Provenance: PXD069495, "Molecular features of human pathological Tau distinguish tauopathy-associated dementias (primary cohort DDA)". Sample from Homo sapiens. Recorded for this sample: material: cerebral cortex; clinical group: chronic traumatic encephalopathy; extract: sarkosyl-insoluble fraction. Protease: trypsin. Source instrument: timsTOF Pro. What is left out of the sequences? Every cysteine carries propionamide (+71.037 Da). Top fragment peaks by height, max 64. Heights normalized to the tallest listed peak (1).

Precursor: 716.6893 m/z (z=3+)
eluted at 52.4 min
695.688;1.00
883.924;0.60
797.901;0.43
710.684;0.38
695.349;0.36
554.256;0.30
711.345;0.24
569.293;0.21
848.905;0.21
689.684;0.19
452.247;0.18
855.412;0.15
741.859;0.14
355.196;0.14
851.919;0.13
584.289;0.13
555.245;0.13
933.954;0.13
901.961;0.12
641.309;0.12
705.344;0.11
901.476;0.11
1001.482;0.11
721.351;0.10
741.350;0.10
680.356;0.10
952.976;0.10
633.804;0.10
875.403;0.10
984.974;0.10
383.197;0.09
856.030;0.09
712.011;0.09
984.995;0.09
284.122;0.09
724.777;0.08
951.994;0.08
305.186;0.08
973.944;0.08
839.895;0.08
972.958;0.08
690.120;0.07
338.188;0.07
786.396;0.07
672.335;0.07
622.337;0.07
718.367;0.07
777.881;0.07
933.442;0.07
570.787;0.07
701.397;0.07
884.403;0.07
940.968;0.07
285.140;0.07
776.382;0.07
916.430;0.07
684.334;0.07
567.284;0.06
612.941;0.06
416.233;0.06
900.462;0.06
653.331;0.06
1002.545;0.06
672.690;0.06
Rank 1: QAT(-h2o)VGDINTERPGM(ox)LDFTGK
P(correct): 0.50
Close rivals: QAT(-h2o)VGDINTERP(ox)GMLDFTGK - 0.35; another sequence or form - 0.15
Organism: Homo sapiens
Precursor neutral mass: 2147.046 Da
Marked peaks (best match): 305.186: y3 | 452.247: y4 | 554.256: b6 | 567.284: y5 | 569.293: y10 2+ | 584.289: b11 2+ | 633.804: y11 2+ | 680.356: y6 | 684.334: y12 2+ | 695.349: parent-CH4SO 3+ | 710.684: parent-H2O 3+ | 741.350: y13 2+ | 797.901: y14 2+ | 839.895: b16-H2O 2+ | 848.905: b16 2+ | 851.919: y16-CH4SO 2+ | 855.412: y15 2+ | 875.403: y16-NH3 2+ | 883.924: y16 2+ | 884.403: y8 | 933.442: y17 2+ | 972.958: b18 2+ | 1001.482: b19 2+